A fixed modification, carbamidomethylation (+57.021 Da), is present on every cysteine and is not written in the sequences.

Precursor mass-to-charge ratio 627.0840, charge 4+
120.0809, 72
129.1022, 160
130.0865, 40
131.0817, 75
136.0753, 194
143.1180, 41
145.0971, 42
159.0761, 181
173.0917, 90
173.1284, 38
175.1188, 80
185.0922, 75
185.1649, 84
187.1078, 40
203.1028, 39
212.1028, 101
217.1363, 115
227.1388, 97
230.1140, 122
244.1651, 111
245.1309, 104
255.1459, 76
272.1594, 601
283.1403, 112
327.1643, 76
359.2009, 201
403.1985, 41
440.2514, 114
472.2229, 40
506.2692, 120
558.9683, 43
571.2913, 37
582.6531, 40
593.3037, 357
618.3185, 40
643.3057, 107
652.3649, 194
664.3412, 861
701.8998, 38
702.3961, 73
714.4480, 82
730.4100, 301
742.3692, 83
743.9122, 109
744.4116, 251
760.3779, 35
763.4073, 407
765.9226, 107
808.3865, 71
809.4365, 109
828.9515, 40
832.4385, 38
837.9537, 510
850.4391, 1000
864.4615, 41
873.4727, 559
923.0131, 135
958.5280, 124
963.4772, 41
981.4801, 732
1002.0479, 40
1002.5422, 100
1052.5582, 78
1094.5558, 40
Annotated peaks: 652.3649 y(13)^2 | 701.8998 y(14)^2 +V | 730.4100 y(15)^2 +G | 765.9226 y(16)^2 +A | 809.4365 y(17)^2 +S | 837.9537 y(18)^2 +G | 558.9683 y(18)^3 | 873.4727 y(19)^2 +A | 582.6531 y(19)^3 | 923.0131 y(20)^2 +V | 958.5280 y(21)^2 +A | 1002.0479 y(22)^2 +S | 1052.5582 y(23)^2 +T | 230.1140 b(3) +GAT | 760.3779 b(9) | 129.1022 y(1)-H2O | 130.0865 y(1)-NH3 | 187.1078 y(2)-NH3 | 828.9515 y(18)-H2O^2 | 864.4615 y(19)-H2O^2 | 212.1028 b(3)-H2O | 283.1403 b(4)-H2O | 643.3057 b(8)-H2O | 742.3692 b(9)-H2O | 272.1594 int TVA
Peptide: GATATTSAVAGSAGVGSLKKGEETVAGK
Assignment confidence: high
Formula: C104H181N31O40
Mass error: -0.5 ppm
Intensity explained: 37%
Bond coverage: 12 of 27
Measured neutral mass: 2504.307 Da

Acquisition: Cleaved with trypsin. Spectra were acquired by HCD fragmentation.